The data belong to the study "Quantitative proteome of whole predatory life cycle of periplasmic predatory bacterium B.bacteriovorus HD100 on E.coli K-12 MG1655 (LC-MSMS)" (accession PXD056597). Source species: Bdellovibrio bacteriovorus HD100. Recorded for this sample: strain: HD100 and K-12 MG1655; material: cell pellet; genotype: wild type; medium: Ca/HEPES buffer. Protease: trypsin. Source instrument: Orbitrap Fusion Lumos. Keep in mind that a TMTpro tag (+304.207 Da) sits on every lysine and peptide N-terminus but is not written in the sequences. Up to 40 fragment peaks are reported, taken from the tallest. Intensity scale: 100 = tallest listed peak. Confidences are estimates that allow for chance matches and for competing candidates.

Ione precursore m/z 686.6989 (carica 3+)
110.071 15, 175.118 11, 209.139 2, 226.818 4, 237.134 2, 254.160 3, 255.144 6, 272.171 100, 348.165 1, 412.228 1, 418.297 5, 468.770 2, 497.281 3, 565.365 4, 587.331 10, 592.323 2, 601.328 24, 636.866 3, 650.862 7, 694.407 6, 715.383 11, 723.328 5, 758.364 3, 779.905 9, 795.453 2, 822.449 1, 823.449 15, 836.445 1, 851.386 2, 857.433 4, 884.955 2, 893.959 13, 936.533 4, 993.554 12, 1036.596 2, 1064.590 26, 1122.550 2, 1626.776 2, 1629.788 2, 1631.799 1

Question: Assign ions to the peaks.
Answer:
- immonium H, 110.071
- y1, 175.118
- int. HV-CO, 209.139
- int. HV, 237.134
- y2-H2O, 254.160
- y2-NH3, 255.144
- y2, 272.171
- b1, 418.297
- b2, 565.365
- b8-H2O 2+, 592.323
- b8 2+, 601.328
- b9 2+, 650.862
- b3, 694.407
- b10 2+, 715.383
- y6, 758.364
- b11 2+, 779.905
- a4, 795.453
- b4, 823.449
- b12 2+, 836.445
- y7, 857.433
- b13-H2O 2+, 884.955
- b13 2+, 893.959
- b5, 936.533
- b6, 993.554
- a7, 1036.596
- b7, 1064.590
- y10, 1122.550

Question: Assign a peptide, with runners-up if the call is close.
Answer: LFEELGAHVEELDPR
Posterior probability: 0.99
Other contenders: none

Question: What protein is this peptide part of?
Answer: Putative amidase (Bd2708, Q6MJR1), residues 300 to 314.

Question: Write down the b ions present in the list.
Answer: b1, b2, b3, b4, b5, b6, b7, b8, b9, b10, b11, b12 and b13.